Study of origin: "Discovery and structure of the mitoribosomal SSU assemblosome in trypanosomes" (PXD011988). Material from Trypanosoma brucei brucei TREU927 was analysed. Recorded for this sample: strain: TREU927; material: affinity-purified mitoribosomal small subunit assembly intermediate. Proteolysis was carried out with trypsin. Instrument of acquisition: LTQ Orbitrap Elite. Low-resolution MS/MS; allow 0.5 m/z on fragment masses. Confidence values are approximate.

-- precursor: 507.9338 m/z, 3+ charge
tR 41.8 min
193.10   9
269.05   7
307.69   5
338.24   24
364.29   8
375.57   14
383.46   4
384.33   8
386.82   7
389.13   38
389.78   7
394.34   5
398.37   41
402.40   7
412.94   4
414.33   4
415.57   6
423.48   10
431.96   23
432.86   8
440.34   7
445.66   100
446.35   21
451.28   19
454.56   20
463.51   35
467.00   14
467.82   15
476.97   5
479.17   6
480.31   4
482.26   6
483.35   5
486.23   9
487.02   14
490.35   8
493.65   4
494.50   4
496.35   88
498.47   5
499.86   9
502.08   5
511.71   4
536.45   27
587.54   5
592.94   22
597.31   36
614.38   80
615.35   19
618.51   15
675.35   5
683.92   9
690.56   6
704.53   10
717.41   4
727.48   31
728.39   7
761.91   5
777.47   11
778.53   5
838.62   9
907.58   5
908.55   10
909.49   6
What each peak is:
  614.38 y4
  398.37 b7 2+
  597.31 b5
  463.51 y7 2+
  727.48 y5
  536.45 b9 2+
  338.24 y2
  592.94 b10 2+
  451.28 y3
  615.35 y4 isotope
  618.51 y10-H2O 2+
  908.55 b8
  683.92 y11-H2O 2+
  364.29 y5 2+
  728.39 y5 isotope
  909.49 b8 isotope
  307.69 y4 2+
  907.58 y7-H2O
Suggested sequence: HMTLNPTLYLYR (prob. 99%)
Calculated monoisotopic mass: 1520.7810 Da
Neutral mass: 1520.780 Da
Order taken from the database: H1-N5, P6-T7, Y11-R12